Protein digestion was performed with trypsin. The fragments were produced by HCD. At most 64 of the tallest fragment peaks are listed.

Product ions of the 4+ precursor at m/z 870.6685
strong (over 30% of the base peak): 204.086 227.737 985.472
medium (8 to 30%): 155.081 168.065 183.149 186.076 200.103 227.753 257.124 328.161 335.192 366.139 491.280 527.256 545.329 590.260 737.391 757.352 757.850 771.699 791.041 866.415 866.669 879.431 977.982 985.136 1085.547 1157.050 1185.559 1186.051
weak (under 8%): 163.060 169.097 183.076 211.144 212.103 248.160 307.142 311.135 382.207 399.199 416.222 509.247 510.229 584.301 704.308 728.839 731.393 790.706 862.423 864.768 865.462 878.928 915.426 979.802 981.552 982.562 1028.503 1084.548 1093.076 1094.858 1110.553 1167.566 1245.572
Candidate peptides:
  AQGAAQPLSTGQGPC[+57.0215]TPALEASHC[+57.0215]STGLGEPISTK (90%)
Mods: carbamidomethylation on C15 and carbamidomethylation on C24 | Chemical formula: C144H235N43O53S2 | Calculated mass: 3478.6457 Da | Matched intensity: 46% | Observed mass: 3478.645 Da
Peak labels: 248.160 -> y2; 335.192 -> y3; 545.329 -> y5; 731.393 -> y7; 977.982 -> y19^2; 1028.503 -> y20^2; 1157.050 -> y22^2; 771.699 -> y22^3; 1185.559 -> y23^2; 790.706 -> y23^3; 985.136 -> y29^3; 200.103 -> b2; 257.124 -> b3; 328.161 -> b4; 399.199 -> b5; 527.256 -> b6; 737.391 -> b8; 1110.553 -> b12; 1167.566 -> b13; 728.839 -> y14-17^2; 183.076 -> b2-17; 311.135 -> b4-17; 509.247 -> b6-18; 510.229 -> b6-17; 866.415 -> prec-17^4; 584.301 -> PLSTGQ internal; 791.041 -> y23^3+i; 866.669 -> prec-17^4+i; 985.472 -> y29^3+i; 1186.051 -> y23^2+i